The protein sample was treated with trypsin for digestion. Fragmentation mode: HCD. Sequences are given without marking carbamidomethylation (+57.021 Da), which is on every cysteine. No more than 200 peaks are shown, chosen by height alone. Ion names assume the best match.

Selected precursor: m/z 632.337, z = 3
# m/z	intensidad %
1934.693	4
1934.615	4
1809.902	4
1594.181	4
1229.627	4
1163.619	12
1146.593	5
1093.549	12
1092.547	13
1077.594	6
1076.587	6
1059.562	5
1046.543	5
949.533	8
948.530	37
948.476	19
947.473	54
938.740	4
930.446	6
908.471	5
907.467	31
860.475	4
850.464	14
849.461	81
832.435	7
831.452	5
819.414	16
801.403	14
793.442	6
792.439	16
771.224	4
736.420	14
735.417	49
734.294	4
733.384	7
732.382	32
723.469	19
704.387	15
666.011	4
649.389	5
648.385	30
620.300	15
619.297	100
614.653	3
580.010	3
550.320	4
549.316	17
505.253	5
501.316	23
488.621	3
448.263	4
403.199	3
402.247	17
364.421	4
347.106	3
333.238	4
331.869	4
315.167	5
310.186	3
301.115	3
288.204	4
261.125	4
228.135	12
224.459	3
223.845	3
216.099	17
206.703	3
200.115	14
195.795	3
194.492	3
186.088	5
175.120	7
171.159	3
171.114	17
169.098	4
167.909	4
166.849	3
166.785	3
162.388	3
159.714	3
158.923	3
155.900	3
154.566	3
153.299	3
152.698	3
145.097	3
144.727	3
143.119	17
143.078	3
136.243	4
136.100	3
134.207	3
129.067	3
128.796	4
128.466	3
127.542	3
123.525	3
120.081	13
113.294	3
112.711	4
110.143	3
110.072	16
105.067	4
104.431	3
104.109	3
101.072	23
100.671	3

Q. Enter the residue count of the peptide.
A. The peptide has 16 residues.

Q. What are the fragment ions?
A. 175.120 y1, 288.204 y2, 402.247 y3, 501.316 y4, 648.385 y5, 735.417 y6, 849.461 y7, 948.530 y8, 1076.587 y9, 1163.619 y10, 200.115 b1, 505.253 b4, 619.297 b5, 732.382 b6, 819.414 b7, 947.473 b8, 1046.543 b9, 831.452 y7-18, 832.435 y7-17, 1059.562 y9-17, 1146.593 y10-17, 801.403 b7-18, 930.446 b8-17, 704.387 a6, 216.099 int(TN), 228.135 int(NI), 315.167 int(NIS), 101.072 Q immonium, 120.081 F immonium, 620.300 b5 isotope, 649.389 y5 isotope, 733.384 b6 isotope, 736.420 y6 isotope, 850.464 y7 isotope, 948.476 b8 isotope, 949.533 y8 isotope, 1077.594 y9 isotope

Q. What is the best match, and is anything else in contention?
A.
  [Carbamyl]-RFGTNISQVNSFVNLR (prob. 0.99)

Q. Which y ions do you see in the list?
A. y1, y2, y3, y4, y5, y6, y7, y8, y9 and y10.